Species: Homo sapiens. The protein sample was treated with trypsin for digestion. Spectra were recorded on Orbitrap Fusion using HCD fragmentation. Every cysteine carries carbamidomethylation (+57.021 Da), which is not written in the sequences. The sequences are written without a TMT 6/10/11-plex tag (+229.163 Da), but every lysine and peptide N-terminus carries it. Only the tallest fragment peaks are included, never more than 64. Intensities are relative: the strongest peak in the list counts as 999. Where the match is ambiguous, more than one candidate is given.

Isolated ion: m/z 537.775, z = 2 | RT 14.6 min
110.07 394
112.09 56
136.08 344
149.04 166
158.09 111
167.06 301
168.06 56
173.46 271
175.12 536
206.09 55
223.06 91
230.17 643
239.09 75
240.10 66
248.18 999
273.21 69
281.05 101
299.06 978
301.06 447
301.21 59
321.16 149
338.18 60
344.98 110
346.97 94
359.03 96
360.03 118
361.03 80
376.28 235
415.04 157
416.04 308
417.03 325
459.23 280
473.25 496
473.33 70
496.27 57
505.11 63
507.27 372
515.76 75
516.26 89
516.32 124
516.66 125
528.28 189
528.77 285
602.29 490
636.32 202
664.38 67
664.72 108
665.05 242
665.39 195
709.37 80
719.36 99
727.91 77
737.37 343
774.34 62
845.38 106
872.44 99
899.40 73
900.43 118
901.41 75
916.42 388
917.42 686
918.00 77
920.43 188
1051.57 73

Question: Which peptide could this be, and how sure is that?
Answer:
1) AGDYTYR 0.98

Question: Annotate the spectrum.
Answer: 230.17 [intact tag]; 175.12 [y1]; 473.25 [b3]; 602.29 [y4]; 136.08 [imm Y]; 737.37 [b5]; 528.77 [precursor-H2O++]; 636.32 [b4]; 321.16 [y2-NH3]; 900.43 [b6]; 158.09 [y1-NH3]; 872.44 [a6]; 719.36 [b5-H2O]; 709.37 [a5]; 273.21 [a1]; 774.34 [y6]; 338.18 [y2]; 301.21 [b1]; 112.09 [imm R-NH3]

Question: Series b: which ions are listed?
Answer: b1, b3, b4, b5 and b6.

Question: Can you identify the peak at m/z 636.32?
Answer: Assignment for m/z 636.32: b4, i.e. the first 4 residues (AGDY), charge 1+.